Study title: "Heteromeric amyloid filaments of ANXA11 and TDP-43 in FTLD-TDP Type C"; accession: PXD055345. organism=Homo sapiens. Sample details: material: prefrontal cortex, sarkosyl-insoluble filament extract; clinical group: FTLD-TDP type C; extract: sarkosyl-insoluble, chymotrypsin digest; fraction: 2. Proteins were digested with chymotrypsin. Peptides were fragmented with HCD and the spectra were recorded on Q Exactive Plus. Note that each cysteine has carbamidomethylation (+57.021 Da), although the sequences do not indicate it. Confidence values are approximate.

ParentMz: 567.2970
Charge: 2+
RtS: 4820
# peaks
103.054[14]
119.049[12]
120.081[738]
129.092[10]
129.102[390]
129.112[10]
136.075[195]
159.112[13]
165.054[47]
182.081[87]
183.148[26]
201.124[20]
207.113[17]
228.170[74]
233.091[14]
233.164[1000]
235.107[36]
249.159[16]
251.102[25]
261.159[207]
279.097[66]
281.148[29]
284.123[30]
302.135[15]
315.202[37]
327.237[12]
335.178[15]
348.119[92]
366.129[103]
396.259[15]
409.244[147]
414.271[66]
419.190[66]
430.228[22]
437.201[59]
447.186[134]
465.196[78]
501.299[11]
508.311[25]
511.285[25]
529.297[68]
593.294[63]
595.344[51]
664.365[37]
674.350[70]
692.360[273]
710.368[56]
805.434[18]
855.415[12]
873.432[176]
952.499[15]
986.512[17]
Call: FIYDSVKVY
Chance of being right: 0.99
Runners-up: none close
Mods: none; Calculated monoisotopic mass: 1132.5805 Da; Precursor error: -0.9 ppm; Share of listed intensity explained: 75%; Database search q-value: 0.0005; Protein: Solute carrier family 25 member 3 (SLC25A3, Q00325); Residues: 331-339; Stretches of unproven order: none
Fragment ions: Imm-F 120.081; Imm-Y 136.075; y1 182.081; internal-VK 228.170; a2 233.164; internal-YD-28 251.102; b2 261.159; internal-YD 279.097; y2 281.148; internal-DSV-18 284.123; internal-DSV 302.135; internal-SVK 315.202; internal-VKV 327.237; internal-YDS-18 348.119; internal-YDS 366.129; y3 409.244; internal-SVKV 414.271; internal-DSVK 430.228; internal-YDSV 465.196; y4 508.311; y5 595.344; y6-18 692.360; y6 710.368; y7-18 855.415; y7 873.432; y8 986.512